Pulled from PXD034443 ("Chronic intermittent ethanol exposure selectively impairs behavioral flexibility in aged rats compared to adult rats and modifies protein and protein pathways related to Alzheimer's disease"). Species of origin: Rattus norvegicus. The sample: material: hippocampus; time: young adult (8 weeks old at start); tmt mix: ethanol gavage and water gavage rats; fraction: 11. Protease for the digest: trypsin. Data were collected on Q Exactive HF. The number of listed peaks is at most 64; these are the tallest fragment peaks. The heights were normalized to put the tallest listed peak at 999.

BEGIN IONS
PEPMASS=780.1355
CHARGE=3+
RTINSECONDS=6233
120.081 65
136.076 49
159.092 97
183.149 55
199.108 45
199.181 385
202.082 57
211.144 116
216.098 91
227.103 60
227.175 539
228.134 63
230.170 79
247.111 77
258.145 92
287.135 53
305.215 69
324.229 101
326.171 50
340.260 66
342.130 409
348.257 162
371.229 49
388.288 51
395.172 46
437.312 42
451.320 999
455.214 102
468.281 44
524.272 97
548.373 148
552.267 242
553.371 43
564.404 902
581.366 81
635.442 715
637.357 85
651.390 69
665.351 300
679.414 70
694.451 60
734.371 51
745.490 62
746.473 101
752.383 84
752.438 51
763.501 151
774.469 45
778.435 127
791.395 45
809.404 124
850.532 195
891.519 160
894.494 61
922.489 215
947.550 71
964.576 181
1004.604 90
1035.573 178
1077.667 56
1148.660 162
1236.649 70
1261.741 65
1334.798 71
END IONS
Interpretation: LLLPEDPLISGLLNSQALK[TMTpro] (0.99)
Modified residues: a TMTpro tag on K19; Monoisotopic mass: 2337.3844 Da; Precursor error: +0.1 ppm; Bond coverage: 14 of 18; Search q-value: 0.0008; Measured neutral mass: 2337.385 Da; Residues whose order the peaks leave open: E5-P7, S10-G11
Annotated peaks:
mz,ion
451.320,y1
564.404,y2
635.442,y3
227.175,b2
342.130,internal PED
199.181,a2
665.351,internal PEDPLI
552.267,internal PEDPL
850.532,y5
964.576,y6
1148.660,b11
891.519,b8
763.501,y4
778.435,b7
211.144,internal LP
455.214,internal LPED
324.229,internal LLP
746.473,y4-NH3
258.145,internal ISG
216.098,internal SQ
1004.604,b9
581.366,internal PLISGL
1334.798,y10
947.550,y6-NH3
305.215,tag ion
340.260,b3
1261.741,b12
228.134,internal LN
745.490,y4-H2O
227.103,internal PE
202.082,internal NS
1077.667,y7
183.149,internal LP-CO
287.135,internal SQA
326.171,internal DPL
371.229,internal LISG
199.108,internal PE-CO
468.281,internal PLISG
437.312,b4